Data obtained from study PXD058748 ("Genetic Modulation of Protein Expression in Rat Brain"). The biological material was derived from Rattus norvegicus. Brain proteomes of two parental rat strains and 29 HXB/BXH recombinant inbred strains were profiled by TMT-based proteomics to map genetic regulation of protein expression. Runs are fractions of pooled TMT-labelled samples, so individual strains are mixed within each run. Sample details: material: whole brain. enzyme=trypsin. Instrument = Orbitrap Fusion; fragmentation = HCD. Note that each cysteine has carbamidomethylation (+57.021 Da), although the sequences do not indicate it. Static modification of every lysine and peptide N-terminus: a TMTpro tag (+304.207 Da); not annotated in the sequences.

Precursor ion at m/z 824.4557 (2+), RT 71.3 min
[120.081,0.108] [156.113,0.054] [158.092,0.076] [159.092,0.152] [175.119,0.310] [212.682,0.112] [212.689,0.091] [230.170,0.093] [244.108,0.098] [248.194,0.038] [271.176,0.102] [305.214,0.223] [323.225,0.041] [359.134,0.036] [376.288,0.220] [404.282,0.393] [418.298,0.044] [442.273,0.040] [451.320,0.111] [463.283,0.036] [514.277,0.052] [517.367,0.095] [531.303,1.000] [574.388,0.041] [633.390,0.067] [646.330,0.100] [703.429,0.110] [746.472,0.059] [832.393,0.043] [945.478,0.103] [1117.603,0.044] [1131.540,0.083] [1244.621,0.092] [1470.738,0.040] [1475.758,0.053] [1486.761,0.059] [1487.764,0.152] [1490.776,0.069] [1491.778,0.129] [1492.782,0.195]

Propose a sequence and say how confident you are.
VIGELGEDGWIR 0.99

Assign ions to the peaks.
y1-NH3 158.092 | imm W 159.092 | y1 175.119 | GW internal 244.108 | y2-NH3 271.176 | tag ion 305.214 | DGW internal 359.134 | a1 376.288 | b1 404.282 | y4-NH3 514.277 | b2 517.367 | y4 531.303 | b3 574.388 | y5 646.330 | b4 703.429 | y7 832.393 | y8 945.478 | b8 1117.603 | y10 1131.540 | y11 1244.621